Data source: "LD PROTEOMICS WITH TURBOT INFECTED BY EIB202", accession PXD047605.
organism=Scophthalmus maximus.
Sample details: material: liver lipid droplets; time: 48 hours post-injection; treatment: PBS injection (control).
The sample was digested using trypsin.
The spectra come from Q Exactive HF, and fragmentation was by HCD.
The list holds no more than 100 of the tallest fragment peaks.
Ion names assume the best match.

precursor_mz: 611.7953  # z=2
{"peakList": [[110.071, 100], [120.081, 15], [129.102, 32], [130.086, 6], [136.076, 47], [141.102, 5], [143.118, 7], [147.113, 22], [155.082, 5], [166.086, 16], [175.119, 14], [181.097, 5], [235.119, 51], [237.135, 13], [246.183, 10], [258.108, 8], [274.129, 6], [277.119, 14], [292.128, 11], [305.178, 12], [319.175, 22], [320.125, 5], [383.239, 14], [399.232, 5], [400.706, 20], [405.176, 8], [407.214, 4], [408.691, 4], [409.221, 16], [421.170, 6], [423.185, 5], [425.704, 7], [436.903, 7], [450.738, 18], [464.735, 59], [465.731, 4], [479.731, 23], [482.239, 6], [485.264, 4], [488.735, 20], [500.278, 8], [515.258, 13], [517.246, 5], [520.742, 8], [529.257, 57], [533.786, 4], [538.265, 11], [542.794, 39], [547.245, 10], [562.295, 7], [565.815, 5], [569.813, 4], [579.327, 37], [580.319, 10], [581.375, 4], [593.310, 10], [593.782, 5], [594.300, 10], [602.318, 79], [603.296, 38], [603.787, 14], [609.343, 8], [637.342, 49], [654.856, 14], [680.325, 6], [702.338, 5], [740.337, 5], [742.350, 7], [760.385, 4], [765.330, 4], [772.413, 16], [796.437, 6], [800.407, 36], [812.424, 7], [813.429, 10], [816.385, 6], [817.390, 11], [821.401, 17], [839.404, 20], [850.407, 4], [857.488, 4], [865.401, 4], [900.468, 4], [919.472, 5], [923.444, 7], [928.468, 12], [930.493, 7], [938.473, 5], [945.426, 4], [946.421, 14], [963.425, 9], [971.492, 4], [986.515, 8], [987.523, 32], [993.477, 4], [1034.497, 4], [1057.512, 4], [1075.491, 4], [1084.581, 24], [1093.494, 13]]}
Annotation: 166.09 [y1 +F] | 423.19 [y3 +QE] | 399.23 [b3 +RLE] | 500.28 [b4 +T] | 637.34 [b5 +H] | 319.18 [b5 2+] | 800.41 [b6 +Y] | 400.71 [b6 2+] | 928.47 [b7 +Q] | 464.74 [b7 2+] | 1057.51 [b8 +E] | 529.26 [b8 2+] | 277.12 [y2-H2O] | 405.18 [y3-H2O] | 520.74 [b8-NH3 2+] | 609.34 [a5] | 772.41 [a6] | 900.47 [a7] | 421.17 [internal YQE] | 110.07 [H immonium] | 120.08 [F immonium] | 136.08 [Y immonium]
Shortlist:
#1 RLETHYQEF (confidence 0.95)
Chemical formula: C55H79N15O17
Monoisotopic mass: 1221.5778 Da
Mass error: -1.5 ppm
Bonds covered: 6 of 8
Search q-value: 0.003
Neutral mass: 1221.576 Da